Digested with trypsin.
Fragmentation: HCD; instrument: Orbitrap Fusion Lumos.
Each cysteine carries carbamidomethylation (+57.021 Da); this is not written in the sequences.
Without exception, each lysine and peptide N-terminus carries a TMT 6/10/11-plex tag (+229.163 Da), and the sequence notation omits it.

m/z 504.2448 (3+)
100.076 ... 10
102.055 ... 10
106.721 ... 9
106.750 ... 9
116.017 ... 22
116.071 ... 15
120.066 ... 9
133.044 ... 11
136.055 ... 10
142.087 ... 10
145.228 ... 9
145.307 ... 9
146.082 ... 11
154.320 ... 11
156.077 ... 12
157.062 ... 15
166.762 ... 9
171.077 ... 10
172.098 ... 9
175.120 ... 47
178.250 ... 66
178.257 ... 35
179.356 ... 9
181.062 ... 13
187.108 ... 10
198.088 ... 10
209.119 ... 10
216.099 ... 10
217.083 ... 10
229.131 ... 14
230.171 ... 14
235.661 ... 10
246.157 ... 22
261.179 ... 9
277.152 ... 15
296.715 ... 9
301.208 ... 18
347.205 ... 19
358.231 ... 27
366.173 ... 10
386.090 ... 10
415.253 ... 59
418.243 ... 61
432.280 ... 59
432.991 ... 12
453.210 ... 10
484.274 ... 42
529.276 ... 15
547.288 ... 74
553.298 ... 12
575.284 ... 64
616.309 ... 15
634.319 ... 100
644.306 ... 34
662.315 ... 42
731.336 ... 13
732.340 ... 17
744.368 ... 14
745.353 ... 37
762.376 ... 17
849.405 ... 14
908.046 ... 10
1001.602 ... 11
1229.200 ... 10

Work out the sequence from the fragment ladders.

The neutral mass of the precursor (m/z 504.2448, 3+) is 1509.713 Da.

y series | from C-terminus | start H2O + H+ (19.018):
y1 175.120: +156.102 = R
y2 246.157: +71.037 = A
y3 347.205: +101.048 = T
y4 418.243: +71.038 = A
y5 547.288: +129.045 = E
y6 634.319: +87.031 = S
y7 762.376: +128.057 = Q
y8 849.405: +87.029 = S
How far from the last y ion to MH+? 661.31 = a gap that this step does not resolve

b ions in order from the N-terminus, measured from a proton (1.007):
b1 301.208: +300.201 = A with the terminal +229.16
b2 358.231: +57.023 = G
b3 415.253: +57.022 = G
b4 575.284: +160.031 = C(+57.02)
b5 662.315: +87.031 = S

The matched peptide is AGGCSSQSEATAR, calculated mass 1509.704 Da.

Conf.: very high, 99%
Ions assigned:
| m/z | ion |
|---|---|
| 175.120 | y1 |
| 246.157 | y2 |
| 347.205 | y3 |
| 418.243 | y4 |
| 547.288 | y5 |
| 634.319 | y6 |
| 762.376 | y7 |
| 849.405 | y8 |
| 301.208 | b1 |
| 358.231 | b2 |
| 415.253 | b3 |
| 575.284 | b4 |
| 662.315 | b5 |
| 229.131 | y2-NH3 |
| 529.276 | y5-H2O |
| 616.309 | y6-H2O |
| 744.368 | y7-H2O |
| 745.353 | y7-NH3 |
| 644.306 | b5-H2O |
| 731.336 | b6-H2O |
| 198.088 | int(SQ-H2O) |
| 216.099 | int(SQ) |
| 217.083 | int(SE) |
| 102.055 | immonium E |
| 133.044 | immonium C(cam) |
| 230.171 | tag ion |